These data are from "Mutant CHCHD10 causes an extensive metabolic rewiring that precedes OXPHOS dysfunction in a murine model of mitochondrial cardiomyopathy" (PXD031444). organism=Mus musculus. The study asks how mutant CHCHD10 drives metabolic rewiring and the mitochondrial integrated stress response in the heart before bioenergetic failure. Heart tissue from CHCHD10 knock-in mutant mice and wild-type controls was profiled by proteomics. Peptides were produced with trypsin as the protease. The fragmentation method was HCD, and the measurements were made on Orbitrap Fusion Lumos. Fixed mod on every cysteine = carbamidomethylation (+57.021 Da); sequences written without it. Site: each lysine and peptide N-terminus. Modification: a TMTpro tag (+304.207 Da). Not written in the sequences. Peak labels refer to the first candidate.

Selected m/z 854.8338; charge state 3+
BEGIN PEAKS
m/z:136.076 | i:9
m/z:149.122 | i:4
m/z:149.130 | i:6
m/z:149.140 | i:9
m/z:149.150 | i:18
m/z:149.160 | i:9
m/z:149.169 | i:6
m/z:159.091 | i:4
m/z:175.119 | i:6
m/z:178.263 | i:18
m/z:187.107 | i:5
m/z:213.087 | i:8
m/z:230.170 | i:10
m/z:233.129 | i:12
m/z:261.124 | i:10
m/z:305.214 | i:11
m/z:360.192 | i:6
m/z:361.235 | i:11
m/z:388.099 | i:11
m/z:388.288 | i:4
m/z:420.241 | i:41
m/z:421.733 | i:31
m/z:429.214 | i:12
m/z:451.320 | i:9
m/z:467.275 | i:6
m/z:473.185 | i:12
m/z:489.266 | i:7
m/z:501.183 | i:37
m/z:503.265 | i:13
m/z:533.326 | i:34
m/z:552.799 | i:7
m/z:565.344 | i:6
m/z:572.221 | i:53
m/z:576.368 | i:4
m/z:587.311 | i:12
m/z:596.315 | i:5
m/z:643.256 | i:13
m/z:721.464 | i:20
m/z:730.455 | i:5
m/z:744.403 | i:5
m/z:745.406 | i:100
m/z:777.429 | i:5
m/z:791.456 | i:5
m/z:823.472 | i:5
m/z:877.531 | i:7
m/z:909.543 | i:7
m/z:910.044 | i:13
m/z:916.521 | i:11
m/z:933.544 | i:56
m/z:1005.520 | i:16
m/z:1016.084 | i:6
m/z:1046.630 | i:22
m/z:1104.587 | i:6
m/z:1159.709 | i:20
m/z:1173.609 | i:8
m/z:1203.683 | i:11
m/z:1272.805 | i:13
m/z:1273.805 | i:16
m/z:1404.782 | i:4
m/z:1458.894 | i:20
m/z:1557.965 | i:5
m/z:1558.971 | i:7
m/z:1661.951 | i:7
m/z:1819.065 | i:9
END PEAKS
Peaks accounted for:
y_1: 175.119
y_3: 721.464
y_3^2: 361.235
y_5: 933.544
y_5^2: 467.275
y_6: 1046.630
y_7: 1159.709
y_8: 1272.805
y_10: 1458.894
y_11: 1557.965
y_13^2: 909.543
b_1: 420.241
b_2: 533.326
b_4: 745.406
b_6: 1005.520
b_7: 1104.587
y_5-17: 916.521
b_8-18: 1173.609
int. VS: 187.107
int. PD: 213.087
int. PY-28: 233.129
int. PY: 261.124
int. PYV: 360.192
imm(Y): 136.076
cleaved tag: 305.214
y_13^2 iso1: 910.044
y_8 iso1: 1273.805
y_11 iso1: 1558.971
Candidate sequences:
1) DLPDPYVSVLLLPDKNR (99%)
Modifications: only the fixed ones
Monoisotopic mass: 2561.4714 Da
Precursor error: +3.2 ppm
Share of listed intensity explained: 56%
Cleavages seen: 11 of 16